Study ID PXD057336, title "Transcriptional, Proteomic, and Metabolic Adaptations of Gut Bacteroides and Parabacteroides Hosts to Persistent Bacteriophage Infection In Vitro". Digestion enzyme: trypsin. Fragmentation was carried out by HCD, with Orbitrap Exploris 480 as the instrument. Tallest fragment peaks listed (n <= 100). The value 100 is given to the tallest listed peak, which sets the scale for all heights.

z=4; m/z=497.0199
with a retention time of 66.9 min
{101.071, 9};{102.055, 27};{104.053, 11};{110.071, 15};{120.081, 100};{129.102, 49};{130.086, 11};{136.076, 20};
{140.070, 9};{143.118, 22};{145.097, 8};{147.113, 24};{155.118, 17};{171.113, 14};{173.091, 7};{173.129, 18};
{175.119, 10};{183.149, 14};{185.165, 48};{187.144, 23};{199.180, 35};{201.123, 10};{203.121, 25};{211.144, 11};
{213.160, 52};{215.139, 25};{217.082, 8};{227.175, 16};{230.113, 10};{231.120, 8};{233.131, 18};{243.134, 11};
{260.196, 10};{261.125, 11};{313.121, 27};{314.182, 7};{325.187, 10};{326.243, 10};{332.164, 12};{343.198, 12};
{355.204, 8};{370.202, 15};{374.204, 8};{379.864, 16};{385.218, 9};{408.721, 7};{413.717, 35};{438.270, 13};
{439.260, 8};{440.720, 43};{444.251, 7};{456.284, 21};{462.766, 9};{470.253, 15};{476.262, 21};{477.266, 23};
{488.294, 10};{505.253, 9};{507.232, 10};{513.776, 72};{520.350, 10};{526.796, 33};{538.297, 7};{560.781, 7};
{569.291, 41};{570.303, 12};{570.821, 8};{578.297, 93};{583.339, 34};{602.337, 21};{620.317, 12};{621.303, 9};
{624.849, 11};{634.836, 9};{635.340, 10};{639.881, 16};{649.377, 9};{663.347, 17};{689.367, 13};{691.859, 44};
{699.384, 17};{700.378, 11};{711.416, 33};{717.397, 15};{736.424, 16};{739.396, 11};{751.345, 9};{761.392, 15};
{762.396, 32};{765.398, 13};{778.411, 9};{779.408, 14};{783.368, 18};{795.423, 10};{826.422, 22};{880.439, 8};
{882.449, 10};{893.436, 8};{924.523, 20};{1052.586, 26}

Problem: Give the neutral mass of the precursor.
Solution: Neutral mass: 1984.050 Da; formula: (m/z − 1.00728) × 4.

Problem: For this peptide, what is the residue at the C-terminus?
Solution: K, that is, lysine.

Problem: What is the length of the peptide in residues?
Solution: Its length is 18 residues.

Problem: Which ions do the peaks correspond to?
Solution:
y(1): 147.113
y(4): 488.294
y(5): 602.337
y(6): 739.396
y(6)^2+: 370.202
y(7): 826.422
y(7)^2+: 413.717
y(9)^2+: 513.776
y(10)^2+: 578.297
y(11)^2+: 634.836
y(12)^2+: 663.347
y(13)^2+: 691.859
y(14)^2+: 765.398
b(2): 230.113
b(3): 343.198
b(4): 456.284
b(7): 717.397
y(1)-H2O: 129.102
y(1)-NH3: 130.086
y(10)-H2O^2+: 569.291
b(3)-H2O: 325.187
b(4)-H2O: 438.270
b(4)-NH3: 439.260
b(7)-H2O: 699.384
a(1): 101.071
Imm-E: 102.055
Imm-H: 110.071
Imm-F: 120.081
y(11)^2+ isotope: 635.340

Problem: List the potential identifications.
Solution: QTLLFGGLESISHNANRK
Est. probability: 0.99
Looks chimeric with: VLIIGAGGVGTVVAHK [z=3] - b(2) 213.160, b(3) 326.243, y(7) 711.416, y(10) 924.523, y(12) 1052.586